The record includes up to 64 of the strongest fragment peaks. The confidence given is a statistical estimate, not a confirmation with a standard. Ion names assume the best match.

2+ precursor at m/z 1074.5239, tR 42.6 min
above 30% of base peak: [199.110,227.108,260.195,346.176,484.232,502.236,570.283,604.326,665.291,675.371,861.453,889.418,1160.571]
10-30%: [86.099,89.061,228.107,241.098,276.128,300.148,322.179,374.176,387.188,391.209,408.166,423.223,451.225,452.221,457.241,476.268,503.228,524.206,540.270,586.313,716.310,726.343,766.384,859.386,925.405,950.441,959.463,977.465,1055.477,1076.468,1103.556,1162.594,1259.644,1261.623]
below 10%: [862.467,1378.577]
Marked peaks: y2 +IK 260.195; y4 +TD 476.268; y6 +GA 604.326; y7 +A 675.371; y8 +W 861.453; y10 +QN 1103.556; y11 +G 1160.571; y12 +V 1259.644; b3 +(pyro)-QIP 322.179; b4 +E 451.225; b6 +FQ 726.343; b7 +Y 889.418; y6-H2O 586.313; Imm-L/I 86.099
Peptide matches: {"(pyro)-QIPEFQYVGQNWAGATDIK": "99%"}
Molecular formula: C99H142N24O30; Theoretical neutral mass: 2147.0324 Da; Mass error: +0.4 ppm; Explained intensity: 34%; Bonds covered: 11 of 18; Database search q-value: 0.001; Neutral mass: 2147.033 Da; Residues the ladder does not order: Q1-P3, F5-Q6, Q10-N11, G14-A15, T16-D17, I18-K19

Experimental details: Sample source (organism): Schistosoma haematobium. The sample: run type: fraction series; strain: Egyptian strain; extract: OFFGEL fraction, trypsin digest; fraction: 2. The protein sample was treated with trypsin for digestion. These spectra were measured on TripleTOF 5600.